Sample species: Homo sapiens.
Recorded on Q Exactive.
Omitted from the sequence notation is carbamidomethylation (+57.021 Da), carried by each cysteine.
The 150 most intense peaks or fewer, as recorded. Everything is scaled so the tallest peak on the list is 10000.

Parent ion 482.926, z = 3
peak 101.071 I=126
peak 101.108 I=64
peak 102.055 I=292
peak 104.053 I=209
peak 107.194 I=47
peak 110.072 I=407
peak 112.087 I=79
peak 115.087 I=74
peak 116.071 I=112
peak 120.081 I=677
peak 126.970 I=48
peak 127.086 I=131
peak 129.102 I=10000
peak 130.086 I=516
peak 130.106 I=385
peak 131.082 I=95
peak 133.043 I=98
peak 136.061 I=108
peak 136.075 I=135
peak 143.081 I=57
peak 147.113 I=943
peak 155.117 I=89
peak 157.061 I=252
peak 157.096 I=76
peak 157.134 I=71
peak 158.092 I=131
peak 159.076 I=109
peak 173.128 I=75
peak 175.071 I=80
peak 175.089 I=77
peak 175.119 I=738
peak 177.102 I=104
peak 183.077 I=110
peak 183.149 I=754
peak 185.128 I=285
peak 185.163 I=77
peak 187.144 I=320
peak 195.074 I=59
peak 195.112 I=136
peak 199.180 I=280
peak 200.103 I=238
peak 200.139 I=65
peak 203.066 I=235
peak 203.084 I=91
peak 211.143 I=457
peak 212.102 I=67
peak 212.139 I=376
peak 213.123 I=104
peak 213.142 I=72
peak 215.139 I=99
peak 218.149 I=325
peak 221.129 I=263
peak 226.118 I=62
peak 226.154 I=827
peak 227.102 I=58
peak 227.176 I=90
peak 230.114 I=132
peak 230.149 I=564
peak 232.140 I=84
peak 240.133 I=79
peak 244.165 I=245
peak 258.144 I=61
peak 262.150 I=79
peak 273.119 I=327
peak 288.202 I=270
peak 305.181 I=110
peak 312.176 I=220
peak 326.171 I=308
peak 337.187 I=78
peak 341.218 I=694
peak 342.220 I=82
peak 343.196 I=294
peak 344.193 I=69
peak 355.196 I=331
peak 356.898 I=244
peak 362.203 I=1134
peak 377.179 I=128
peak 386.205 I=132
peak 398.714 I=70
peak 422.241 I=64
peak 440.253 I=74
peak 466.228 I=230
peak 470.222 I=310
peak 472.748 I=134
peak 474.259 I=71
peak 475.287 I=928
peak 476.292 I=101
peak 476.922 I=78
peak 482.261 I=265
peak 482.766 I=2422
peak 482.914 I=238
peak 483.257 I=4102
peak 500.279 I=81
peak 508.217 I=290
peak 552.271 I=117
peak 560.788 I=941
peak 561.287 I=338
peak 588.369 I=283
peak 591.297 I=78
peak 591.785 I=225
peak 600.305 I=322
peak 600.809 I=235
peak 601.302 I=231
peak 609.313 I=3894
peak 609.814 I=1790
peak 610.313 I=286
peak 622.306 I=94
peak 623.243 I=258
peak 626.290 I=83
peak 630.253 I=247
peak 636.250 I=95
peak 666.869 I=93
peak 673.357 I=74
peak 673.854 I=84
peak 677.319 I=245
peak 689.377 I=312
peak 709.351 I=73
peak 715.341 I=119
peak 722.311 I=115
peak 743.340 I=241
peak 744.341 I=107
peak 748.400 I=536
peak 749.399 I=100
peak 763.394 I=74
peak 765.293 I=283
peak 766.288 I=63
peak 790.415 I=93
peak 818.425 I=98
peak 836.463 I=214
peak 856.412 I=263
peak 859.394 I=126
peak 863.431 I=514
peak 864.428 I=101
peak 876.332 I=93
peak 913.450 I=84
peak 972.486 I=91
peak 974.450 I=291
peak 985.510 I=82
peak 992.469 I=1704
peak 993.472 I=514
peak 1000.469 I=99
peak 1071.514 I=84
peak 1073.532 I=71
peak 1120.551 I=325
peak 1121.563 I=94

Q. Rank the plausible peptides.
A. TKPKEDCLLGSAK
ID confidence: 99%

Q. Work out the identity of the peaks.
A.
Imm-K: 101.108
Imm-E: 102.055
y1-H2O: 129.102
y1-NH3: 130.086
y1-H2O isotope: 130.106
Imm-C(cam): 133.043
y1: 147.113
y2-H2O: 200.139
b2-H2O: 212.139
b2-NH3: 213.123
b2-H2O isotope: 213.142
y2: 218.149
b2: 230.149
LGS-H2O internal: 240.133
LGS internal: 258.144
y3: 305.181
PKE-H2O internal: 337.187
y4-H2O: 344.193
PKE internal: 355.196
y4: 362.203
PKED internal: 470.222
y5: 475.287
y5 isotope: 476.292
precursor-H2O^3+: 476.922
y10-NH3^2+: 552.271
y10^2+: 560.788
y10^2+ isotope: 561.287
y6: 588.369
y11-H2O^2+: 600.305
y11-H2O^2+ isotope: 600.809
y11-H2O^2+ 2nd isotope: 601.302
y11^2+: 609.313
y11^2+ isotope: 609.814
y11^2+ 2nd isotope: 610.313
PKEDC internal: 630.253
y12^2+: 673.357
y12^2+ isotope: 673.854
PKEDCL internal: 743.340
PKEDCL internal isotope: 744.341
y7: 748.400
y7 isotope: 749.399
b7: 859.394
y8: 863.431
y8 isotope: 864.428
b8: 972.486
y9-H2O: 974.450
y9: 992.469
y9 isotope: 993.472

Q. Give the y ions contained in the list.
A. y1, y2, y3, y4, y5, y6, y7, y8, y9, y10, y11 and y12.